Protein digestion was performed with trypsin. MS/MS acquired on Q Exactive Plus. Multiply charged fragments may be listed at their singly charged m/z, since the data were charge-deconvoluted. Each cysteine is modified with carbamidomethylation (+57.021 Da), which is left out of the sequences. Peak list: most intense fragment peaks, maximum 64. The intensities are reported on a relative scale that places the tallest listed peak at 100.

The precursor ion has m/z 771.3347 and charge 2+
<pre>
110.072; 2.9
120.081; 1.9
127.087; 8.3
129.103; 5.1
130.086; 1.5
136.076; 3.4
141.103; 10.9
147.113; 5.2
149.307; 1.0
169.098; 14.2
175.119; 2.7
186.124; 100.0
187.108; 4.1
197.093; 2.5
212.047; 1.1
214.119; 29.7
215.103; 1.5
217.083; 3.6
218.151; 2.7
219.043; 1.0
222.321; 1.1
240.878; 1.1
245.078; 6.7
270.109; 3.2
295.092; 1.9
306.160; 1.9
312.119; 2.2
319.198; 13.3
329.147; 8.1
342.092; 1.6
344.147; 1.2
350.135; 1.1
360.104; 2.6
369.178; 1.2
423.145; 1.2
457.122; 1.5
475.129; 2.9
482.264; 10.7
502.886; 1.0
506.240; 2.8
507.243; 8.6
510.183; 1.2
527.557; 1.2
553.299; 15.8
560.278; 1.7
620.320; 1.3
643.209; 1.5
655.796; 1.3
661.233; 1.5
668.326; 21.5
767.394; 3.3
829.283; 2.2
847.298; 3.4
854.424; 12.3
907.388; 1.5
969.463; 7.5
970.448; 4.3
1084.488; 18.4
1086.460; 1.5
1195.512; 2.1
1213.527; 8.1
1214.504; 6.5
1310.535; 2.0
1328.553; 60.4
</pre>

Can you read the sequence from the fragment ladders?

From precursor m/z 771.3347 and charge 2+, the neutral mass comes to 1540.655 Da.

In the y series, reading runs from the C-terminus and begins at water plus a proton (19.018):
y1 147.113: +128.095 = K
y2 218.151: +71.038 = A
y3 319.198: +101.047 = T
y4 482.264: +163.066 = Y
y5 553.299: +71.035 = A
y6 668.326: +115.027 = D
y7 767.394: +99.068 = V
y8 854.424: +87.030 = S
y9 969.463: +115.039 = D
y10 1084.488: +115.025 = D
y11 1213.527: +129.039 = E
y12 1328.553: +115.026 = D
From the final y ion to the whole peptide (MH+): 213.11 = a gap that fits G + R, or N + V (order open)

b series, N-terminal residue first, counted from a proton (1.007):
b2 214.119: +213.112 = a gap that fits G + R, or N + V (order open)
b3 329.147: +115.028 = D

These steps get as far as [gap 213.112]DEDDSVDAYTAK, leaving the gaps open.

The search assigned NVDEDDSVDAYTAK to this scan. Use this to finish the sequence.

- NV: calculated 213.111, observed 213.112
Peptide mass: 1540.653 Da (calculated).

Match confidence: 99%
Ions assigned: [(186.124, "a2"), (1328.553, "y12"), (214.119, "b2"), (668.326, "y6"), (1084.488, "y10"), (553.299, "y5"), (169.098, "int. SV-H2O"), (319.198, "y3"), (854.424, "y8"), (482.264, "y4"), (329.147, "b3"), (1213.527, "y11"), (969.463, "y9"), (245.078, "int. DE"), (147.113, "y1"), (129.103, "y1-H2O"), (187.108, "int. SV"), (217.083, "int. DE-CO"), (136.076, "Imm-Y"), (767.394, "y7"), (475.129, "int. DEDD"), (218.151, "y2"), (360.104, "int. DED"), (197.093, "b2-NH3"), (312.119, "b3-NH3"), (1195.512, "y11-H2O"), (1310.535, "y12-H2O"), (342.092, "int. DED-H2O"), (215.103, "int. VD"), (130.086, "y1-NH3"), (344.147, "int. VDE"), (350.135, "int. DAY")]